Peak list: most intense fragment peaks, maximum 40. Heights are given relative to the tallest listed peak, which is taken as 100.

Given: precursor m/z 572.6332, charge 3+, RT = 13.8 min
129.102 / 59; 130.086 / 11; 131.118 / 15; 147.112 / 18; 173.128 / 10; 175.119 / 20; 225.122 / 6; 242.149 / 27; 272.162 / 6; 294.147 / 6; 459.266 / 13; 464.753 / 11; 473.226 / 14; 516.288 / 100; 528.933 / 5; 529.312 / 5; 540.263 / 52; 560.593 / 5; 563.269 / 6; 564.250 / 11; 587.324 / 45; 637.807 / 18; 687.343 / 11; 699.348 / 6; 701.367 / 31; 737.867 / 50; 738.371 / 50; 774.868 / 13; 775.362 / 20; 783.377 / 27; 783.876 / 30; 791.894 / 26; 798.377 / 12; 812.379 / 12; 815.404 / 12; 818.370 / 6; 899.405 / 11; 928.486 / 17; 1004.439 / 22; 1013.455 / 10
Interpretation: IQTVAAKGEC[+57.0215]EPERK (prob. 90%)
Mods: carbamidomethylation on C10 | Formula: C71H122N22O25S | Calculated mass: 1714.8672 Da | Precursor mass error: +6.1 ppm | Bonds covered: 6 of 14 | Taxon: Nasonia vitripennis | Neutral mass: 1714.878 Da
Annotation: [(129.102, "y_1-H2O"), (130.086, "y_1-NH3"), (147.112, "y_1"), (225.122, "b_2-NH3"), (242.149, "b_2"), (529.312, "y_4"), (637.807, "y_11++"), (687.343, "y_12++"), (737.867, "y_13++"), (738.371, "y_13++ M+1"), (1004.439, "y_8")]
Likely also present: MGQRPQNSNNAGGNLR [z=3] - y_1 175.119, y_4 459.266, b_4 473.226, y_5 516.288, y_6 587.324, y_7 701.367, b_7 812.379, y_8 815.404, b_8 899.405, b_9 1013.455

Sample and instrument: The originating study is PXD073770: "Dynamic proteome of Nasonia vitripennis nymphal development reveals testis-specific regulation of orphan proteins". Organism: Nasonia vitripennis. Protease used: trypsin. What were the spectra measured on? Q Exactive HF.